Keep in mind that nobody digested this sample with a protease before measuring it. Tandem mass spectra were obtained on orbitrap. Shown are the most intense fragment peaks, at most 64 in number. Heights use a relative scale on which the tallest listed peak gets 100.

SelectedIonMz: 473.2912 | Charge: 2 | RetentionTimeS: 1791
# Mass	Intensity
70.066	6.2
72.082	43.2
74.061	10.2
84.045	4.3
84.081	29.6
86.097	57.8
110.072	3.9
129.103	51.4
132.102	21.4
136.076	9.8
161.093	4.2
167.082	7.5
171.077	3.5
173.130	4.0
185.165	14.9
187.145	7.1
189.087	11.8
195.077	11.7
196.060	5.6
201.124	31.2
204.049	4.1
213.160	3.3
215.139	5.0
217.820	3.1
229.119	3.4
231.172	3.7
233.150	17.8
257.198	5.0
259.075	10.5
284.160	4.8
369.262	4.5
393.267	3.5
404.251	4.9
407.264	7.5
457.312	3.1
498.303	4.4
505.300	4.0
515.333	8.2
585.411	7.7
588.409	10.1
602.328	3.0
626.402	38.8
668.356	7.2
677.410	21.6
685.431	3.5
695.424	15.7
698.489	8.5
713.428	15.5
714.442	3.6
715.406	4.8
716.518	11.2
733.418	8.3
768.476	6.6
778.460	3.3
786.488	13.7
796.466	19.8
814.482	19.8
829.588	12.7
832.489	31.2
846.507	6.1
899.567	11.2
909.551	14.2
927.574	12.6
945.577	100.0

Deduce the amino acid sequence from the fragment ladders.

At charge 2+, a precursor m/z of 473.2912 gives a neutral mass of 944.568 Da.

y series read C-terminus first; origin at water plus a proton (19.018):
y1 132.102: +113.084 = L/I
y2 233.150: +101.048 = T
y? 733.418: +500.268 = an unread stretch
y? 846.507: +113.089 = L/I
From: last y ion; to: whole peptide (MH+); difference: 99.07 = V

The b-ion series, read from the N-terminus, with a start of 1.007 (one proton):
b2 213.160: +212.153 = possibly L/I + V
b3 369.262: +156.102 = R
b4 498.303: +129.041 = E
b5 626.402: +128.099 = K
b6 713.428: +87.026 = S
b7 814.482: +101.054 = T
Last b -> MH+ - H2O (whole peptide): 113.08 = L/I

The spectrum is assigned to VLREKSTL, calculated mass 944.565 Da. Note that the steps do not separate L from I.

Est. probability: 99%
Fragment ions: imm V at 72.082 | imm T at 74.061 | imm E-H2O at 84.045 | imm K-NH3 at 84.081 | imm L/I at 86.097 | y(1)+ at 132.102 | a(2)+ at 185.165 | b(2)+ at 213.160 | y(2)-H2O+ at 215.139 | y(2)+ at 233.150 | b(3)+ at 369.262 | b(4)+ at 498.303 | b(5)+ at 626.402 | b(6)-H2O+ at 695.424 | b(6)+ at 713.428 | y(6)-H2O+ at 715.406 | y(6)+ at 733.418 | a(7)+ at 786.488 | b(7)-H2O+ at 796.466 | b(7)+ at 814.482 | y(7)+ at 846.507 | precursor+ at 945.577